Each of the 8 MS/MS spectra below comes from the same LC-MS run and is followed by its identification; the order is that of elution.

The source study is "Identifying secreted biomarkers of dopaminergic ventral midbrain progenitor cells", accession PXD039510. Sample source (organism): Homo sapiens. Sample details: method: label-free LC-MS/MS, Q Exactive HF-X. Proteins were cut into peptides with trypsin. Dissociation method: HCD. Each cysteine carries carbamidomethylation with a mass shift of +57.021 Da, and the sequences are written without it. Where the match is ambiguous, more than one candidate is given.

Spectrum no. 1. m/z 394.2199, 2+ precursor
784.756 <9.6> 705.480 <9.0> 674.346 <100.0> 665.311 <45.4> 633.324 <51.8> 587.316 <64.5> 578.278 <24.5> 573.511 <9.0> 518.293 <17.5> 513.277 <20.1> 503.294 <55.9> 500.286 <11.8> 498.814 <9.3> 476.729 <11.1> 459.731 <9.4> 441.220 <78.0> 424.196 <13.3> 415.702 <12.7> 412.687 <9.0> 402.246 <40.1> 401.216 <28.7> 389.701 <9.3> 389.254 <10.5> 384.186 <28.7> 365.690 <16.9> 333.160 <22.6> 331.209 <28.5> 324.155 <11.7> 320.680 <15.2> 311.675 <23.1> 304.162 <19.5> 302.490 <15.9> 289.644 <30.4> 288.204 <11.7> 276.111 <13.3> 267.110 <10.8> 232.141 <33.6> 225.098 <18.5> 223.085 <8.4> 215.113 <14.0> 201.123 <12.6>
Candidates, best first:
- ISSVPER: 98%
Mass error: +2.1 ppm; Backbone bonds with an ion: 5 of 6; Protein: Reticulon-4 receptor (RTN4R, Q9BZR6); Organism: Homo sapiens
Fragment ions:
784.756 <9.6>(unknown) 705.480 <9.0>(unknown) 674.346 <100.0>(y6) 665.311 <45.4>(unknown) 633.324 <51.8>(unknown) 587.316 <64.5>(y5) 578.278 <24.5>(unknown) 573.511 <9.0>(unknown) 518.293 <17.5>(unknown) 513.277 <20.1>(unknown) 503.294 <55.9>(unknown) 500.286 <11.8>(y4) 498.814 <9.3>(unknown) 476.729 <11.1>(unknown) 459.731 <9.4>(unknown) 441.220 <78.0>(unknown) 424.196 <13.3>(unknown) 415.702 <12.7>(unknown) 412.687 <9.0>(unknown) 402.246 <40.1>(unknown) 401.216 <28.7>(y3) 389.701 <9.3>(unknown) 389.254 <10.5>(unknown) 384.186 <28.7>(y3-NH3) 365.690 <16.9>(unknown) 333.160 <22.6>(unknown) 331.209 <28.5>(unknown) 324.155 <11.7>(unknown) 320.680 <15.2>(unknown) 311.675 <23.1>(unknown) 304.162 <19.5>(y2) 302.490 <15.9>(unknown) 289.644 <30.4>(unknown) 288.204 <11.7>(unknown) 276.111 <13.3>(unknown) 267.110 <10.8>(unknown) 232.141 <33.6>(unknown) 225.098 <18.5>(unknown) 223.085 <8.4>(unknown) 215.113 <14.0>(unknown) 201.123 <12.6>(b2)

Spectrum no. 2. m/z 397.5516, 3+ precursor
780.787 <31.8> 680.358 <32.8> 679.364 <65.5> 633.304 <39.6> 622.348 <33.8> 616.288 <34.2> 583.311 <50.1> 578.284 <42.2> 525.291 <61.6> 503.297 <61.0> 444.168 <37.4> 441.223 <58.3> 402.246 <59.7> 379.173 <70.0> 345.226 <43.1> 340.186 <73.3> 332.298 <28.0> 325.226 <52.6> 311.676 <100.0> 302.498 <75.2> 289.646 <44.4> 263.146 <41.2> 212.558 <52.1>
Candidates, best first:
- NGQVLGPGGHVR: 90%
Mass error: +1.1 ppm; Backbone bonds with an ion: 3 of 11; Protein: Immunoglobulin superfamily DCC subclass member 3 (IGDCC3, Q8IVU1); Organism: Homo sapiens
Fragment ions:
780.787 <31.8>(unknown) 680.358 <32.8>(unknown) 679.364 <65.5>(y7) 633.304 <39.6>(unknown) 622.348 <33.8>(y6) 616.288 <34.2>(unknown) 583.311 <50.1>(unknown) 578.284 <42.2>(unknown) 525.291 <61.6>(y5) 503.297 <61.0>(unknown) 444.168 <37.4>(unknown) 441.223 <58.3>(unknown) 402.246 <59.7>(unknown) 379.173 <70.0>(unknown) 345.226 <43.1>(unknown) 340.186 <73.3>(y7 2+) 332.298 <28.0>(unknown) 325.226 <52.6>(unknown) 311.676 <100.0>(y6 2+) 302.498 <75.2>(unknown) 289.646 <44.4>(unknown) 263.146 <41.2>(y5 2+) 212.558 <52.1>(unknown)

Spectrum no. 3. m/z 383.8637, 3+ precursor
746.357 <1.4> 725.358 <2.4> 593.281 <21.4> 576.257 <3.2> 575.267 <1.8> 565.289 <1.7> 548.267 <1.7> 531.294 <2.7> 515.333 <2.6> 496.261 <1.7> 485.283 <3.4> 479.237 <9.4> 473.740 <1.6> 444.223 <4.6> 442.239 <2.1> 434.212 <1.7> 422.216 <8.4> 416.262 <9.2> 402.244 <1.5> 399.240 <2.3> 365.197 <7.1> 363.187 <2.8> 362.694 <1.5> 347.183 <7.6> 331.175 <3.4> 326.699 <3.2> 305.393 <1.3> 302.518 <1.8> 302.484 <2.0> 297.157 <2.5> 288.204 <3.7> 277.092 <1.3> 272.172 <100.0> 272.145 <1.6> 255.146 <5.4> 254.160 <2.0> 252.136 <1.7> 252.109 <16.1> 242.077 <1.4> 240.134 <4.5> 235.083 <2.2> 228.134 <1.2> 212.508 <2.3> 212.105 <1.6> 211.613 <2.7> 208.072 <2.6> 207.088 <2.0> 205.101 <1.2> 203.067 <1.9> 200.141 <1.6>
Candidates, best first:
- HNLGGNLGDPR: 99%
Mass error: +0.5 ppm; Backbone bonds with an ion: 7 of 10; Protein: Epithelial discoidin domain-containing receptor 1 (DDR1, Q08345); Organism: Homo sapiens
Fragment ions:
746.357 <1.4>(b8-NH3) 725.358 <2.4>(unknown) 593.281 <21.4>(b6) 576.257 <3.2>(b6-NH3) 575.267 <1.8>(b6-H2O) 565.289 <1.7>(a6) 548.267 <1.7>(unknown) 531.294 <2.7>(unknown) 515.333 <2.6>(unknown) 496.261 <1.7>(unknown) 485.283 <3.4>(unknown) 479.237 <9.4>(b5) 473.740 <1.6>(unknown) 444.223 <4.6>(y4) 442.239 <2.1>(unknown) 434.212 <1.7>(unknown) 422.216 <8.4>(b4) 416.262 <9.2>(unknown) 402.244 <1.5>(unknown) 399.240 <2.3>(unknown) 365.197 <7.1>(b3) 363.187 <2.8>(unknown) 362.694 <1.5>(unknown) 347.183 <7.6>(b3-H2O) 331.175 <3.4>(unknown) 326.699 <3.2>(unknown) 305.393 <1.3>(unknown) 302.518 <1.8>(unknown) 302.484 <2.0>(unknown) 297.157 <2.5>(unknown) 288.204 <3.7>(unknown) 277.092 <1.3>(unknown) 272.172 <100.0>(y2) 272.145 <1.6>(unknown) 255.146 <5.4>(y2-NH3) 254.160 <2.0>(y2-H2O) 252.136 <1.7>(unknown) 252.109 <16.1>(b2) 242.077 <1.4>(unknown) 240.134 <4.5>(unknown) 235.083 <2.2>(b2-NH3) 228.134 <1.2>(internal NL) 212.508 <2.3>(unknown) 212.105 <1.6>(unknown) 211.613 <2.7>(b4 2+) 208.072 <2.6>(unknown) 207.088 <2.0>(unknown) 205.101 <1.2>(unknown) 203.067 <1.9>(unknown) 200.141 <1.6>(internal NL-CO)

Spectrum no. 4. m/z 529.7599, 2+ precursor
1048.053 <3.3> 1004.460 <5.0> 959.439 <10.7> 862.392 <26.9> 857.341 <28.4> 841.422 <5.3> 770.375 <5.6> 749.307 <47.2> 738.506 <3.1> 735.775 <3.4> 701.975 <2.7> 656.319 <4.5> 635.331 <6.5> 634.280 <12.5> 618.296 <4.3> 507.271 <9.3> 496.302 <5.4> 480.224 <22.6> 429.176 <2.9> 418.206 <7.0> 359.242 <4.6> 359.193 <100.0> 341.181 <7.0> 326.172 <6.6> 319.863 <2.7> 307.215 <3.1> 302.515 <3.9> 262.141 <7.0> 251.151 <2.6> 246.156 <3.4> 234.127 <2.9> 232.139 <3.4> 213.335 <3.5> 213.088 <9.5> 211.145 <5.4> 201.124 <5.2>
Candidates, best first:
- VPIDTDNER: 99%
Mass error: +1.2 ppm; Backbone bonds with an ion: 5 of 8; Protein: Immunoglobulin superfamily DCC subclass member 3 (IGDCC3, Q8IVU1); Organism: Homo sapiens
Fragment ions:
1048.053 <3.3>(unknown) 1004.460 <5.0>(unknown) 959.439 <10.7>(y8) 862.392 <26.9>(y7) 857.341 <28.4>(unknown) 841.422 <5.3>(unknown) 770.375 <5.6>(unknown) 749.307 <47.2>(y6) 738.506 <3.1>(unknown) 735.775 <3.4>(unknown) 701.975 <2.7>(unknown) 656.319 <4.5>(unknown) 635.331 <6.5>(unknown) 634.280 <12.5>(y5) 618.296 <4.3>(unknown) 507.271 <9.3>(unknown) 496.302 <5.4>(unknown) 480.224 <22.6>(y8 2+) 429.176 <2.9>(unknown) 418.206 <7.0>(y3) 359.242 <4.6>(unknown) 359.193 <100.0>(unknown) 341.181 <7.0>(unknown) 326.172 <6.6>(internal PID) 319.863 <2.7>(unknown) 307.215 <3.1>(unknown) 302.515 <3.9>(unknown) 262.141 <7.0>(unknown) 251.151 <2.6>(unknown) 246.156 <3.4>(unknown) 234.127 <2.9>(unknown) 232.139 <3.4>(unknown) 213.335 <3.5>(unknown) 213.088 <9.5>(unknown) 211.145 <5.4>(unknown) 201.124 <5.2>(unknown)

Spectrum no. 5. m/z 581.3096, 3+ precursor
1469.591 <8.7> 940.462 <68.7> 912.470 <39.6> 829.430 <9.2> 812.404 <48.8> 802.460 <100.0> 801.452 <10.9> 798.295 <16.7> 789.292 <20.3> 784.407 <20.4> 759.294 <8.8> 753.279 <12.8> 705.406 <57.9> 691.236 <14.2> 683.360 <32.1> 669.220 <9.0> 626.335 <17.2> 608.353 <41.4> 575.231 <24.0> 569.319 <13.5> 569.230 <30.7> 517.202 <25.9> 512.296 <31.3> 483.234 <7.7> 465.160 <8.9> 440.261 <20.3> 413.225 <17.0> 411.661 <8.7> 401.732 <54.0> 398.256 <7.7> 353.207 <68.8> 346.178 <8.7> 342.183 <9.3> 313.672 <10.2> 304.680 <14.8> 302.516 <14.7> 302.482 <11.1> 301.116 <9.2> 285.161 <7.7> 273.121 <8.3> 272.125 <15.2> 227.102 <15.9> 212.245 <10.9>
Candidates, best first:
- RGGAAVGGGEQPPPAPAPR: 99%
Mass error: +2.9 ppm; Backbone bonds with an ion: 11 of 18; Protein: Xylosyltransferase 1 (XYLT1, Q86Y38); Organism: Homo sapiens
Fragment ions:
1469.591 <8.7>(unknown) 940.462 <68.7>(b11) 912.470 <39.6>(a11) 829.430 <9.2>(unknown) 812.404 <48.8>(b10) 802.460 <100.0>(y8) 801.452 <10.9>(unknown) 798.295 <16.7>(unknown) 789.292 <20.3>(unknown) 784.407 <20.4>(b18 2+) 759.294 <8.8>(unknown) 753.279 <12.8>(unknown) 705.406 <57.9>(y7) 691.236 <14.2>(unknown) 683.360 <32.1>(b9) 669.220 <9.0>(unknown) 626.335 <17.2>(b8) 608.353 <41.4>(y6) 575.231 <24.0>(unknown) 569.319 <13.5>(b7) 569.230 <30.7>(unknown) 517.202 <25.9>(unknown) 512.296 <31.3>(b6) 483.234 <7.7>(unknown) 465.160 <8.9>(unknown) 440.261 <20.3>(y4) 413.225 <17.0>(b5) 411.661 <8.7>(unknown) 401.732 <54.0>(y8 2+) 398.256 <7.7>(unknown) 353.207 <68.8>(y7 2+) 346.178 <8.7>(unknown) 342.183 <9.3>(unknown) 313.672 <10.2>(b8 2+) 304.680 <14.8>(y6 2+) 302.516 <14.7>(unknown) 302.482 <11.1>(unknown) 301.116 <9.2>(internal GGGE) 285.161 <7.7>(b7 2+) 273.121 <8.3>(unknown) 272.125 <15.2>(unknown) 227.102 <15.9>(unknown) 212.245 <10.9>(unknown)

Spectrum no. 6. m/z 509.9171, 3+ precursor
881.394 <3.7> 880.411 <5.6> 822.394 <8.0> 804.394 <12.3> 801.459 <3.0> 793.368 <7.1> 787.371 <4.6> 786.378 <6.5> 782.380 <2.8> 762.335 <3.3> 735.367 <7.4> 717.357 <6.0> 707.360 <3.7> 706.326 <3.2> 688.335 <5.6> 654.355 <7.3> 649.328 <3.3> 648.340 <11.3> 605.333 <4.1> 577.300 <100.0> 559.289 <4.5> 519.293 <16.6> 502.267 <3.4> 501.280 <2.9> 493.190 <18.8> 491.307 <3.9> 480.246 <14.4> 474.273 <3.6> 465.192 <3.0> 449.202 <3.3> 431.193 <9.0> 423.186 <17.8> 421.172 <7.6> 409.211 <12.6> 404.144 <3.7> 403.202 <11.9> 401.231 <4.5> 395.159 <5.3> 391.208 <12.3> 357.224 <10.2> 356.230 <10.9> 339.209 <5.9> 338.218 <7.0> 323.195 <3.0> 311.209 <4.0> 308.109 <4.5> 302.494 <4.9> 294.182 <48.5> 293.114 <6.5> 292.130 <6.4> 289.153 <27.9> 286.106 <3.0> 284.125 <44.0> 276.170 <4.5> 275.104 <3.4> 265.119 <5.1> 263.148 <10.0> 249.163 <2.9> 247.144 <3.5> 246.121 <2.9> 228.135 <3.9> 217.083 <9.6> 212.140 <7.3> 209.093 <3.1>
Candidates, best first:
- KVQYESSEPADFK: 99%
Mass error: +2.7 ppm; Backbone bonds with an ion: 9 of 12; Protein: Cadherin-2 (CDH2, P19022); Organism: Homo sapiens
Fragment ions:
881.394 <3.7>(unknown) 880.411 <5.6>(y8) 822.394 <8.0>(b7) 804.394 <12.3>(b7-H2O) 801.459 <3.0>(unknown) 793.368 <7.1>(y7) 787.371 <4.6>(unknown) 786.378 <6.5>(unknown) 782.380 <2.8>(unknown) 762.335 <3.3>(unknown) 735.367 <7.4>(b6) 717.357 <6.0>(b6-H2O) 707.360 <3.7>(unknown) 706.326 <3.2>(unknown) 688.335 <5.6>(y6-H2O) 654.355 <7.3>(unknown) 649.328 <3.3>(unknown) 648.340 <11.3>(b5) 605.333 <4.1>(unknown) 577.300 <100.0>(y5) 559.289 <4.5>(y5-H2O) 519.293 <16.6>(b4) 502.267 <3.4>(b4-NH3) 501.280 <2.9>(b4-H2O) 493.190 <18.8>(unknown) 491.307 <3.9>(unknown) 480.246 <14.4>(y4) 474.273 <3.6>(unknown) 465.192 <3.0>(unknown) 449.202 <3.3>(unknown) 431.193 <9.0>(internal PADF) 423.186 <17.8>(unknown) 421.172 <7.6>(internal QYE) 409.211 <12.6>(y3) 404.144 <3.7>(unknown) 403.202 <11.9>(unknown) 401.231 <4.5>(unknown) 395.159 <5.3>(unknown) 391.208 <12.3>(unknown) 357.224 <10.2>(unknown) 356.230 <10.9>(b3) 339.209 <5.9>(unknown) 338.218 <7.0>(b3-H2O) 323.195 <3.0>(unknown) 311.209 <4.0>(unknown) 308.109 <4.5>(unknown) 302.494 <4.9>(unknown) 294.182 <48.5>(y2) 293.114 <6.5>(internal YE) 292.130 <6.4>(internal QY) 289.153 <27.9>(y5 2+) 286.106 <3.0>(unknown) 284.125 <44.0>(internal PAD) 276.170 <4.5>(y2-H2O) 275.104 <3.4>(internal YE-H2O) 265.119 <5.1>(internal YE-CO) 263.148 <10.0>(unknown) 249.163 <2.9>(unknown) 247.144 <3.5>(unknown) 246.121 <2.9>(unknown) 228.135 <3.9>(internal VQ) 217.083 <9.6>(internal ES) 212.140 <7.3>(unknown) 209.093 <3.1>(unknown)

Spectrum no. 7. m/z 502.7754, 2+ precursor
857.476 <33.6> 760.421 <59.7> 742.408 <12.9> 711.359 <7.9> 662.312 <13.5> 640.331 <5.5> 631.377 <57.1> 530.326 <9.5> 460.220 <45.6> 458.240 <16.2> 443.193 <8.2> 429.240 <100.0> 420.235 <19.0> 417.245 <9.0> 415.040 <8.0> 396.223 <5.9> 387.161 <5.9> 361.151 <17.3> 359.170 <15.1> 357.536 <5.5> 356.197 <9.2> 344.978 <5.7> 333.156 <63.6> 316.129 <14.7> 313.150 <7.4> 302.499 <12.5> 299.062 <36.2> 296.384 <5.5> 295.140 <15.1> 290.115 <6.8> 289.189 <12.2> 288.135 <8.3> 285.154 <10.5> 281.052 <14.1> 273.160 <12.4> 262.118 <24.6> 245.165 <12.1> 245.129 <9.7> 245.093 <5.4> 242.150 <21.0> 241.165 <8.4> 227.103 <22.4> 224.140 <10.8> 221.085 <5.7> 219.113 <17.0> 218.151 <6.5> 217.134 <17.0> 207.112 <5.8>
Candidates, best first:
- FPETIQAAK: 99%
Mass error: +2.4 ppm; Backbone bonds with an ion: 7 of 8; Protein: Contactin-6 (CNTN6, Q9UQ52); Organism: Homo sapiens
Fragment ions:
857.476 <33.6>(y8) 760.421 <59.7>(y7) 742.408 <12.9>(y7-H2O) 711.359 <7.9>(unknown) 662.312 <13.5>(unknown) 640.331 <5.5>(internal PETIQA) 631.377 <57.1>(y6) 530.326 <9.5>(y5) 460.220 <45.6>(unknown) 458.240 <16.2>(unknown) 443.193 <8.2>(unknown) 429.240 <100.0>(y8 2+) 420.235 <19.0>(y8-H2O 2+) 417.245 <9.0>(y4) 415.040 <8.0>(unknown) 396.223 <5.9>(unknown) 387.161 <5.9>(unknown) 361.151 <17.3>(unknown) 359.170 <15.1>(unknown) 357.536 <5.5>(unknown) 356.197 <9.2>(unknown) 344.978 <5.7>(unknown) 333.156 <63.6>(unknown) 316.129 <14.7>(unknown) 313.150 <7.4>(unknown) 302.499 <12.5>(unknown) 299.062 <36.2>(unknown) 296.384 <5.5>(unknown) 295.140 <15.1>(unknown) 290.115 <6.8>(unknown) 289.189 <12.2>(y3) 288.135 <8.3>(unknown) 285.154 <10.5>(unknown) 281.052 <14.1>(unknown) 273.160 <12.4>(unknown) 262.118 <24.6>(unknown) 245.165 <12.1>(unknown) 245.129 <9.7>(b2) 245.093 <5.4>(unknown) 242.150 <21.0>(internal IQ) 241.165 <8.4>(unknown) 227.103 <22.4>(internal PE) 224.140 <10.8>(unknown) 221.085 <5.7>(unknown) 219.113 <17.0>(unknown) 218.151 <6.5>(y2) 217.134 <17.0>(a2) 207.112 <5.8>(unknown)

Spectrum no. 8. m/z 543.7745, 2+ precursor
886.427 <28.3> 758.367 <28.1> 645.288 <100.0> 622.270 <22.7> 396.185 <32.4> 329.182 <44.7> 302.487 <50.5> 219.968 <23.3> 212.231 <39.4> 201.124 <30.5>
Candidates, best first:
- SIQIPEEDR: 90%
Mass error: -0.8 ppm; Backbone bonds with an ion: 3 of 8; Protein: Vascular endothelial growth factor D (VEGFD, O43915); Organism: Homo sapiens
Fragment ions:
886.427 <28.3>(y7) 758.367 <28.1>(y6) 645.288 <100.0>(y5) 622.270 <22.7>(unknown) 396.185 <32.4>(unknown) 329.182 <44.7>(b3) 302.487 <50.5>(unknown) 219.968 <23.3>(unknown) 212.231 <39.4>(unknown) 201.124 <30.5>(b2)